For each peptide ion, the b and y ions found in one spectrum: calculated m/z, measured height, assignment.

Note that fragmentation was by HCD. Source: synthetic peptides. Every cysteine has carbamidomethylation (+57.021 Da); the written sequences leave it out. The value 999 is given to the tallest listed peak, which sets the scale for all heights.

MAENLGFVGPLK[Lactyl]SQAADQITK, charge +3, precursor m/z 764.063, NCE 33
147.11:224 y1
203.08:157 b2
248.16:301 y2
332.13:103 b3
361.24:108 y3
446.17:123 b4
489.30:225 y4
559.25:146 b5
581.31:26 y10²⁺
604.33:205 y5
616.28:42 b6
675.37:341 y6
686.38:124 y12²⁺
714.89:98 y13²⁺
746.40:555 y7
763.34:110 b7
862.41:58 b8
874.46:141 y8
919.43:92 b9
961.49:999 y9
1129.57:48 b11
1161.61:213 y10
1274.70:58 y11
1371.75:59 y12
1428.77:96 y13

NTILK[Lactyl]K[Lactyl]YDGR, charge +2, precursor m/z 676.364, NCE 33
175.12:121 y1
216.10:332 b2
232.14:372 y2
329.18:182 b3
347.17:95 y3
442.27:38 b4
455.74:62 y6²⁺
510.23:215 y4
512.28:44 y7²⁺
642.38:12 b5
710.35:457 y5
910.46:768 y6
1023.55:999 y7
1136.63:370 y8
1237.68:12 y9

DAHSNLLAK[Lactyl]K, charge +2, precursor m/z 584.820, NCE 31
147.11:620 y1
187.07:28 b2
324.13:767 b3
347.23:667 y2
376.19:24 b7²⁺
411.16:223 b4
411.71:11 b8²⁺
418.27:481 y3
491.79:999 y8²⁺
525.21:245 b5
527.31:412 y9²⁺
531.35:163 y4
638.29:443 b6
644.43:106 y5
751.37:239 b7
758.48:317 y6
822.41:301 b8
845.51:735 y7
982.57:27 y8
1022.53:67 b9

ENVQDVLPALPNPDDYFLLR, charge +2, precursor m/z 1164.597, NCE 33
175.12:210 y1
244.09:555 b2
288.20:67 y2
343.16:673 b3
401.29:34 y3
471.22:54 b4
548.36:38 y4
586.25:222 b5
625.31:22 y10²⁺
685.32:147 b6
711.42:535 y5
798.40:54 b7
826.45:330 y6
941.47:21 y7
1038.53:181 y8
1152.57:29 y9
1249.62:776 y10
1362.71:120 y11
1433.74:89 y12
1530.80:999 y13
1643.88:128 y14

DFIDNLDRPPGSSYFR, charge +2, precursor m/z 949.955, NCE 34
175.12:490 y1
263.10:287 b2
322.19:41 y2
376.19:90 b3
455.72:49 y8²⁺
485.25:44 y3
491.21:56 b4
533.78:999 y9²⁺
572.28:40 y4
591.29:39 y10²⁺
647.83:58 y11²⁺
704.85:889 y12²⁺
716.34:32 y6
718.34:32 b6
762.37:57 y13²⁺
813.39:90 y7
892.44:612 y15²⁺
910.44:900 y8
989.47:206 b8
1414.66:29 b13
1577.72:48 b14

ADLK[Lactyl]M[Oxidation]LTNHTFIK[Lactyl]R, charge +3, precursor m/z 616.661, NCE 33
175.12:481 y1
187.07:358 b2
300.16:79 b3
375.24:160 y2
437.25:225 y6²⁺
488.32:239 y3
494.27:155 y7²⁺
500.27:50 b4
544.80:320 y8²⁺
601.34:436 y9²⁺
635.39:530 y4
674.86:999 y10²⁺
736.44:858 y5
774.91:571 y11²⁺
831.46:226 y12²⁺
873.49:520 y6
888.97:41 y13²⁺
987.54:323 y7
1088.58:397 y8
1201.67:196 y9

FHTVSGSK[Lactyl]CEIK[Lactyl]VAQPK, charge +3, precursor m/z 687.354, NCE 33
147.11:133 y1
243.13:17 b4²⁺
244.17:999 y2
285.13:334 b2
371.73:100 y6²⁺
372.22:153 y3
386.18:142 b3
428.27:58 y7²⁺
443.26:381 y4
458.73:23 b8²⁺
485.25:89 b4
542.33:518 y5
572.28:86 b5
629.30:104 b6
716.34:203 b7
716.38:27 y11²⁺
742.45:710 y6
855.53:309 y7
908.95:37 b15²⁺
916.45:200 b8
984.57:245 y8

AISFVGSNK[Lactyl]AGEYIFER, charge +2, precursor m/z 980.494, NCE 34
175.12:327 y1
185.13:282 b2
272.16:261 b3
304.16:104 y2
419.23:41 b4
451.23:232 y3
518.30:19 b5
564.31:94 y4
727.38:206 y5
856.42:56 y6
913.44:426 y7
976.51:21 b9
984.48:472 y8
1184.59:201 y9
1298.64:182 y10
1385.67:214 y11
1442.69:999 y12
1541.76:203 y13
1688.83:27 y14
1775.86:53 y15

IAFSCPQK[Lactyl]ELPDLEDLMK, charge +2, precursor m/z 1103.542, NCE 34
147.11:249 y1
185.13:338 b2
278.15:191 y2
332.20:154 b3
391.24:185 y3
419.23:70 b4
506.26:206 y4
635.31:70 y5
748.39:283 y6
814.42:132 y13²⁺
863.42:71 y7
960.47:999 y8
1073.55:305 y9
1202.60:245 y10
1402.71:206 y11
1571.78:58 b13
1627.82:346 y13

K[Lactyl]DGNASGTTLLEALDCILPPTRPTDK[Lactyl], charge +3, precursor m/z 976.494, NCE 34
110.07:159 y1²⁺
316.15:389 b2
373.17:146 b3
487.21:146 b4
558.25:271 b5
983.52:999 y8
1096.60:128 y9
1130.57:140 b11